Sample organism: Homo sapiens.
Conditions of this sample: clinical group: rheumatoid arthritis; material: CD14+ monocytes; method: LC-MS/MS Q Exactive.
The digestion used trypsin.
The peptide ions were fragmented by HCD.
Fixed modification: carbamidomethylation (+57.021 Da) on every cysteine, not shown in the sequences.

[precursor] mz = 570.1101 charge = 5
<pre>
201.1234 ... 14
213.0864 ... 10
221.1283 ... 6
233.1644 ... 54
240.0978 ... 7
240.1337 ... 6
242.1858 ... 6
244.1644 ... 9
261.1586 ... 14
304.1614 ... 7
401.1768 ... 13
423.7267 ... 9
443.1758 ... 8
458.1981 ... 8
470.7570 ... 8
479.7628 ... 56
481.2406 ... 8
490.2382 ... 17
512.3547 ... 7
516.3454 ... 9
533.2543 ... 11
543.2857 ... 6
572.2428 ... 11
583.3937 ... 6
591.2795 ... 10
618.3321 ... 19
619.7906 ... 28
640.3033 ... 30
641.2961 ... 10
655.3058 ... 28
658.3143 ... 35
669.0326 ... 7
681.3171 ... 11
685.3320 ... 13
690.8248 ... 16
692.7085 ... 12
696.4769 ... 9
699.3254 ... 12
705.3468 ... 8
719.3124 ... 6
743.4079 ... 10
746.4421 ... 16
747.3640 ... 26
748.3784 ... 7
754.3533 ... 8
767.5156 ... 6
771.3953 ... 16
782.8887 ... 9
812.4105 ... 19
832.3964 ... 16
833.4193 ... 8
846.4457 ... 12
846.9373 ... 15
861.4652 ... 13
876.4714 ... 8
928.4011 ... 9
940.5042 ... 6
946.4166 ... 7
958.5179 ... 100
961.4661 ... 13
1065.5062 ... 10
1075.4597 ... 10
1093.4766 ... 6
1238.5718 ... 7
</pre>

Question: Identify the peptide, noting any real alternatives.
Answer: ERN[Deamidated]GLSLAALKKALAAGGYDVEKNNSR
Confidence in the match: 0.99

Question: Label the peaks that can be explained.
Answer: 201.12 [LS internal]; 242.19 [LK internal]; 401.18 [b3]; 423.73 [y7++]; 458.20 [b4]; 481.24 [y8++]; 490.24 [y4]; 591.28 [y10++]; 618.33 [y5]; 619.79 [y11++]; 640.30 [b6-H2O]; 641.30 [b6-NH3]; 655.31 [y12++]; 658.31 [b6]; 669.03 [y19+++]; 690.82 [y13++]; 692.71 [y20+++]; 743.41 [a7]; 747.36 [y6]; 771.40 [b7]; 782.89 [y15++]; 846.45 [y7]; 846.94 [y16++]; 958.52 [y18-H2O++]; 961.47 [y8]; 1238.57 [y11]